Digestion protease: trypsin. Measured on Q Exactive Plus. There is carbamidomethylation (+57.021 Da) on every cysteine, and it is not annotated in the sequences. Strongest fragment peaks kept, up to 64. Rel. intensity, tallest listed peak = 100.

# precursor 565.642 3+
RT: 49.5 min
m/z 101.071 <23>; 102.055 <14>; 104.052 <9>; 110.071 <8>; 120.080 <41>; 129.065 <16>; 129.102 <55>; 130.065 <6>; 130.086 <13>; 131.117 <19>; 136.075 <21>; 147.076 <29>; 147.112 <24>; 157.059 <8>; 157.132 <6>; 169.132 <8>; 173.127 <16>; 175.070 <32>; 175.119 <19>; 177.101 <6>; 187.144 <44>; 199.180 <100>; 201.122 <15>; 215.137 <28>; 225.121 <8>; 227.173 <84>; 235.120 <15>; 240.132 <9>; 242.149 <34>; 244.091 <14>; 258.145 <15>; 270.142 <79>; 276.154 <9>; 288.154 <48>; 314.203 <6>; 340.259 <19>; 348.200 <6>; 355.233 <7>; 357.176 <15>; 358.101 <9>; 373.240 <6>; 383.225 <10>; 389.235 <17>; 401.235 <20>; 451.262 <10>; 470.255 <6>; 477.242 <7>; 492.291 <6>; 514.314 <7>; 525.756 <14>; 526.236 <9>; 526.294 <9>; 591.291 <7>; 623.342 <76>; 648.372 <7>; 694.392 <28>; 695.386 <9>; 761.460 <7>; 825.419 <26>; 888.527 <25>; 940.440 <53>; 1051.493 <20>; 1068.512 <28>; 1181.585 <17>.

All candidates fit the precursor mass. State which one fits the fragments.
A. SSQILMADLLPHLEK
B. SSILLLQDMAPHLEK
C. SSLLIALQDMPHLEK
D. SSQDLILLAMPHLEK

Choice B, SSILLLQDMAPHLEK. Matching the b and y ions to the spectrum gives 6 for A, 15 for B, 11 for C and 7 for D.

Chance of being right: 99%
Peak identities:
| m/z | ion |
|---|---|
| 101.071 | Q immonium |
| 102.055 | E immonium |
| 104.052 | M immonium |
| 110.071 | H immonium |
| 129.102 | y_1-H2O |
| 130.065 | y_2-NH3²⁺ |
| 130.086 | y_1-NH3 |
| 147.076 | a_2 |
| 147.112 | y_1 |
| 157.059 | b_2-H2O |
| 173.127 | internal SI-CO |
| 175.070 | b_2 |
| 199.180 | internal IL-CO |
| 201.122 | internal SI |
| 227.173 | internal IL |
| 242.149 | internal LQ |
| 244.091 | internal QD |
| 258.145 | y_2-H2O |
| 270.142 | b_3-H2O |
| 276.154 | y_2 |
| 288.154 | b_3 |
| 314.203 | internal SIL |
| 348.200 | internal PHL |
| 373.240 | a_4 |
| 383.225 | b_4-H2O |
| 389.235 | y_3 |
| 401.235 | b_4 |
| 470.255 | internal LLQD |
| 477.242 | internal PHLE |
| 514.314 | b_5 |
| 525.756 | y_9-H2O²⁺ |
| 526.236 | y_9-NH3²⁺ |
| 526.294 | y_4 |
| 591.291 | y_10²⁺ |
| 623.342 | y_5 |
| 694.392 | y_6 |
| 695.386 | y_12-H2O²⁺ |
| 825.419 | y_7 |
| 940.440 | y_8 |
| 1051.493 | y_9-NH3 |
| 1068.512 | y_9 |
| 1181.585 | y_10 |